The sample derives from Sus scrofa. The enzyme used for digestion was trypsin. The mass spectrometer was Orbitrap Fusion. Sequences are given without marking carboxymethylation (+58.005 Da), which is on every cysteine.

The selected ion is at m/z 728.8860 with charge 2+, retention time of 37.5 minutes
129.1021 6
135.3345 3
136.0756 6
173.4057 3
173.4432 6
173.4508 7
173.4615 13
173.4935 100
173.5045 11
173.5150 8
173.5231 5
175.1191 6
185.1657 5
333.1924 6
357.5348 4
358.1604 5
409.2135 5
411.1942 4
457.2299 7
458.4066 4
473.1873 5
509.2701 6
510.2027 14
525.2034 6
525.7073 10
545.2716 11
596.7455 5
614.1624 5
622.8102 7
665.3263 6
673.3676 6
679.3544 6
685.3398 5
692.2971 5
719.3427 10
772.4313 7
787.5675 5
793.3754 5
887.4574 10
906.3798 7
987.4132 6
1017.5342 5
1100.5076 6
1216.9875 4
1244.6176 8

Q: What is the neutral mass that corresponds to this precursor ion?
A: From (m/z − 1.00728) × 2 we get 1455.757 Da.

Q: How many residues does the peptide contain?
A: It has 13 residues.

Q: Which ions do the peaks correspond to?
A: y1 +R at 175.12, y3 +GT at 333.19, y5 +PD at 545.27, y6 +K at 673.37, y7 +V at 772.43, y8 +D at 887.46, y11 +DEL at 1244.62, y11++ at 622.81, y12++ +I at 679.35, b4 at 457.23, b6 +LD at 685.34, a2 at 185.17, internal IDE at 358.16, internal DELD at 473.19

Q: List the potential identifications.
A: {"VIDELDVKPDGTR": "99%"}

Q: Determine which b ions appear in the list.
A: b4 and b6.

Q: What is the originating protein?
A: Collagen alpha-3(VI) chain (COL6A3, A0A8D0XST9), residues 861 to 873 (not unique: other genes encoding it, 97).

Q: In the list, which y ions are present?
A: y1, y3, y5, y6, y7, y8, y11 and y12.